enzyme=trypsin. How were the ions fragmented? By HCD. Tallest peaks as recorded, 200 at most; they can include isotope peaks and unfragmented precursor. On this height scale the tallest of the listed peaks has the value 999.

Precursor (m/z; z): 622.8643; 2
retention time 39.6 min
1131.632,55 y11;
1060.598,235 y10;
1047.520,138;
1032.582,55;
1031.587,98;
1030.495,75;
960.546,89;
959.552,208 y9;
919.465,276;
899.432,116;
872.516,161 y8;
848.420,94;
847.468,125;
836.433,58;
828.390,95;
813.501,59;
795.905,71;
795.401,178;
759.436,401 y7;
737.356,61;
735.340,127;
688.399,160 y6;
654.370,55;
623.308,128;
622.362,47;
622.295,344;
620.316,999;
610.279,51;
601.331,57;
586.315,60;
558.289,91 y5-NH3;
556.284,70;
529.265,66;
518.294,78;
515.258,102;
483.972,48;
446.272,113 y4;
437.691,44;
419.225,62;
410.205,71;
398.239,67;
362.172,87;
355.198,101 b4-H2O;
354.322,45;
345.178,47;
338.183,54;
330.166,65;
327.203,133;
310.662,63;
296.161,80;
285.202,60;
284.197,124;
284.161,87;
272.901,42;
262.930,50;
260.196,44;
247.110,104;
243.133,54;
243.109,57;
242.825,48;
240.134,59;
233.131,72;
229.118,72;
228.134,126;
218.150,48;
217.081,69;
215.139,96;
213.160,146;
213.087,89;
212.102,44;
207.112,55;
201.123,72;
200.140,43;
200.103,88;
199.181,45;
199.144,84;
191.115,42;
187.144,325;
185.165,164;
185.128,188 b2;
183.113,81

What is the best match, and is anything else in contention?
* IATSIAIETGLR (prob. 99%)
Probably co-isolated: LTDAQVGNAVAYM[Oxidation]VGQSK [z=3] - 215.139 -> b2, 330.166 -> b3, 419.225 -> y4, 518.294 -> y5, 529.265 -> b5, 828.390 -> y7, 899.432 -> y8